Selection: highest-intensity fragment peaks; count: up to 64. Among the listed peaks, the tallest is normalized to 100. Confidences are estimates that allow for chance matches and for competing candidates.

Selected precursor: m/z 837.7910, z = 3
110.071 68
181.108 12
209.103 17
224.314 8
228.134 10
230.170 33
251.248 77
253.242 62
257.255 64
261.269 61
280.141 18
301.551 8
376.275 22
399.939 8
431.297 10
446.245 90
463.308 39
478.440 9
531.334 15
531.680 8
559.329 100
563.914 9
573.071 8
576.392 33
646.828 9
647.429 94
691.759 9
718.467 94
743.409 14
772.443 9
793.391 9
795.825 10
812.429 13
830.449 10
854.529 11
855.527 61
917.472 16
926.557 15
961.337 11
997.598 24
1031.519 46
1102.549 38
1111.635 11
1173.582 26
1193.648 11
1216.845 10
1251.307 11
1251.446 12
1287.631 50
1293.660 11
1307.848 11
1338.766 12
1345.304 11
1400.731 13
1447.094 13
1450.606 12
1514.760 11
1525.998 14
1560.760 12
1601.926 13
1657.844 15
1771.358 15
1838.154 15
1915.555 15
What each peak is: 376.28: y1, 463.31: y2, 576.39: y3, 647.43: y4, 718.47: y5, 855.53: y6, 926.56: y7, 997.60: y8, 1111.64: y9, 1338.77: y11, 446.25: b2, 559.33: b3, 743.41: b5, 830.45: b6, 917.47: b7, 1031.52: b8, 1102.55: b9, 1173.58: b10, 1287.63: b11, 1400.73: b12, 1514.76: b13, 812.43: b6-18, 531.33: a3, 181.11: AH-28 internal, 209.10: AH internal, 228.13: NL internal, 280.14: AAH internal, 110.07: immonium H, 230.17: cleaved tag
Best match: (+229.16)-TDIPSSSNAANLNAAHAALSK(+229.16), 99%
Chemical formula: C101[13C]8H181N29[15N]2O36; Error: +0.7 ppm; Backbone bonds with an ion: 18 of 20; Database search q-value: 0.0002; Protein's organism: Mytilus galloprovincialis; Order taken from the database: T1-D2, P4-S5

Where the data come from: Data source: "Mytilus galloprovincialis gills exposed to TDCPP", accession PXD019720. Organism: Mytilus galloprovincialis. Sample conditions: run type: fraction series; material: gills; mixed conditions: control, solvent control (acetone) and TDCPP 10 µg/L at 7 and 28 days; extract: high pH reversed-phase peptide fraction; fraction: fraction 7. The protease used was trypsin. The experiment used LTQ Orbitrap Elite as its mass spectrometer.